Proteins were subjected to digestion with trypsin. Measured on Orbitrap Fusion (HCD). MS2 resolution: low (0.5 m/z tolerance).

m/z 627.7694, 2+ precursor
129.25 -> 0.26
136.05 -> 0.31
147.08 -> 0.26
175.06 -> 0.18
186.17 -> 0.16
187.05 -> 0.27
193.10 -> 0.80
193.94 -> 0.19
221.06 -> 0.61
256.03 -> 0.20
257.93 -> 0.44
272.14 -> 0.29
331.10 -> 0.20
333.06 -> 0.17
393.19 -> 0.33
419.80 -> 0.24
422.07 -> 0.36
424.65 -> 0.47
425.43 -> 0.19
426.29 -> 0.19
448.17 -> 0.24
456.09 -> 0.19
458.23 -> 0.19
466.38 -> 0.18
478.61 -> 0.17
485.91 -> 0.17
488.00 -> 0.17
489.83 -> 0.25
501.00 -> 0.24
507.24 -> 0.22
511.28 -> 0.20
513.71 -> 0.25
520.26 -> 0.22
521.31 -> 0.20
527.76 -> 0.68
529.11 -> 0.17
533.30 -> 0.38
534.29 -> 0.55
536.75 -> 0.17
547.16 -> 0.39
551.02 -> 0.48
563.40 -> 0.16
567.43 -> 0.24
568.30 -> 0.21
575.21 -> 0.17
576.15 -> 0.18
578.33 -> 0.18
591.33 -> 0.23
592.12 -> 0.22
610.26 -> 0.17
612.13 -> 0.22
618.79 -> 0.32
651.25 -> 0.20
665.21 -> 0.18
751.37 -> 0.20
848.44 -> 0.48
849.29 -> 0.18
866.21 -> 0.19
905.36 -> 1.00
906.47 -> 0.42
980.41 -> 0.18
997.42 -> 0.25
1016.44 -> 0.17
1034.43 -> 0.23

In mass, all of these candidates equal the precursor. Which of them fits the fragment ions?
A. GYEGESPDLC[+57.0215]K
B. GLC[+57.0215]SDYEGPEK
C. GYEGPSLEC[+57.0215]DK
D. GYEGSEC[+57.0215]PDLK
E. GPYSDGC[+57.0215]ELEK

C (GYEGPSLEC[+57.0215]DK). b and y ion matches: 7 for A, 3 for B, 11 for C, 6 for D and 5 for E.

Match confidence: 99%
Annotated peaks: imm(Y) at 136.05, y1 at 147.08, a2 at 193.10, b2 at 221.06, y3 at 422.07, y7++ at 424.65, y4 at 551.02, b6 at 591.33, precursor-H2O++ at 618.79, y6 at 751.37, y7 at 848.44, y7 isotope at 849.29, y8 at 905.36, y8 isotope at 906.47, y9-H2O at 1016.44, y9 at 1034.43